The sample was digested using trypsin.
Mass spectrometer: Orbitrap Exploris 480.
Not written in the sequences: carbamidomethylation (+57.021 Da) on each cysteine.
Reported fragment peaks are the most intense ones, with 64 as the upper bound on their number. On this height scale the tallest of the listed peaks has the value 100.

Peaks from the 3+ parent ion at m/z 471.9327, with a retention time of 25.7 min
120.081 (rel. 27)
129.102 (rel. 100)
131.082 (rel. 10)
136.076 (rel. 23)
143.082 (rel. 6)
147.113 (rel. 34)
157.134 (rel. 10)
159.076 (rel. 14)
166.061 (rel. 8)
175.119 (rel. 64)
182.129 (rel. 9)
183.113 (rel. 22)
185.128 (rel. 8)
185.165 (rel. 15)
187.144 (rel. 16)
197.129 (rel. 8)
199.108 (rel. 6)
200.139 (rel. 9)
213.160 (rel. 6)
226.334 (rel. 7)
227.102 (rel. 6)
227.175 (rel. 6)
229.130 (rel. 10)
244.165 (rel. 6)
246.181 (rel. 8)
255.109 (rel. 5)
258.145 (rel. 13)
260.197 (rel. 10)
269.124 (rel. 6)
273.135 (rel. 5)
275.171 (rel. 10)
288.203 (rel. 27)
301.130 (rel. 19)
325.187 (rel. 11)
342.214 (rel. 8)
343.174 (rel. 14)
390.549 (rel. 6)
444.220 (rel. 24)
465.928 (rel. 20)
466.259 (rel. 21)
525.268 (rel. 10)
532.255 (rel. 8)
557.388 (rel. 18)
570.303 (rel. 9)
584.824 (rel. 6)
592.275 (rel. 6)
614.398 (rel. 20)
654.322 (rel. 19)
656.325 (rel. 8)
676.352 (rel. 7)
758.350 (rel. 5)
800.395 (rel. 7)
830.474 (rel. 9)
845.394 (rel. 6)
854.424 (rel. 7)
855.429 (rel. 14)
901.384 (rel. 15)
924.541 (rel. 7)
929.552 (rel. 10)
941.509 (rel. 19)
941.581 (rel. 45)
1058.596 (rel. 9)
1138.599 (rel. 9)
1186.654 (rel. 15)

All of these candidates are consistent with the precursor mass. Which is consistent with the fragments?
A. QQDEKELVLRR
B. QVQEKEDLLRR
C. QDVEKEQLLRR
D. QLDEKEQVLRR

Answer: B
b and y ion matches: 1 for A, 5 for B, 2 for C and 1 for D.

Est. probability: 0.98
Annotation:
y1 175.12
y4 557.39
y7 929.55
y8 1058.60
y9 1186.65
y9-H2O++ 584.82
a2 200.14
prec-H2O+++ 465.93
prec-NH3+++ 466.26